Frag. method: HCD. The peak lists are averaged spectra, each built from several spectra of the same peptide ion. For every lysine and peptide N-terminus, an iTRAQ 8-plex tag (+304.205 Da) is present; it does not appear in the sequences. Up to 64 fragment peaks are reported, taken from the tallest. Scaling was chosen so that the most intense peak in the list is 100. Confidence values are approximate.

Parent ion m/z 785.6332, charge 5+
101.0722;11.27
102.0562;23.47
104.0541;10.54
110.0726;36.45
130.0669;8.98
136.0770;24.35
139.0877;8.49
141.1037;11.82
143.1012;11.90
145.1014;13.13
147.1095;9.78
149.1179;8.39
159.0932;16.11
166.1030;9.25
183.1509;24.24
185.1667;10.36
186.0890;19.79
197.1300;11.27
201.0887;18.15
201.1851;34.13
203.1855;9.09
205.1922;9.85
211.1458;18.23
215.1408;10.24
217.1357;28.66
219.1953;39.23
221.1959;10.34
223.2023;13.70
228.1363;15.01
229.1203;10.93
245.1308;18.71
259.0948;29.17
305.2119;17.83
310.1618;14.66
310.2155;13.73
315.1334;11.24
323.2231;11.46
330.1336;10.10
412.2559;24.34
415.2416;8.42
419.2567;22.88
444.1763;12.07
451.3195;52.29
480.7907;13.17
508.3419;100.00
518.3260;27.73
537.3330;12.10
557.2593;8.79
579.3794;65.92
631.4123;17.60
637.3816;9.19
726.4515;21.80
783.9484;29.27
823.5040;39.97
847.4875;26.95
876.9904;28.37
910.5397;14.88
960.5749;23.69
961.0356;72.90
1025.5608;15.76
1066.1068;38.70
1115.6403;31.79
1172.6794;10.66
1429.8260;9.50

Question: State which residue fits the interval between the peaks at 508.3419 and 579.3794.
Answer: Subtraction gives 71.0375, which matches the residue mass of alanine (A) (71.0371).

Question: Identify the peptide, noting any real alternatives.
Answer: {"NVISELLAEGVHWPAPIVINAEEIDSPFAGK": "99%"}

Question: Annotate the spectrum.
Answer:
  102.06 imm. E
  110.07 imm. H
  159.09 imm. W
  183.15 int(PI-CO)
  186.09 int(NA)
  201.09 int(AE)
  211.15 int(PI)
  217.14 int(PF-CO)
  228.14 int(IN)
  229.12 int(ID)
  245.13 int(PF)
  259.09 int(EE)
  305.21 cleaved tag
  310.22 int(PIV)
  315.13 int(NAE)
  330.13 int(AEE)
  412.26 y5++
  419.26 b1
  444.18 int(NAEE)
  451.32 y1
  508.34 y2
  518.33 b2
  579.38 y3
  631.41 b3
  726.45 y4
  783.95 b12++
  823.50 y5
  847.49 b5
  876.99 b13++
  910.54 y6
  960.57 b6
  961.04 b15++
  1025.56 y7
  1066.11 b17++
  1115.64 b18++
  1429.83 b11

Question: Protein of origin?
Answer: DNA ligase (ligA, P15042), residues 571 to 601.

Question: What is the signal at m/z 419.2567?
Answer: For m/z 419.2567, the assignment is b1: the first residue (N), charge 1+.

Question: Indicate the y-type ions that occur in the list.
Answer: y1, y2, y3, y4, y5, y6 and y7.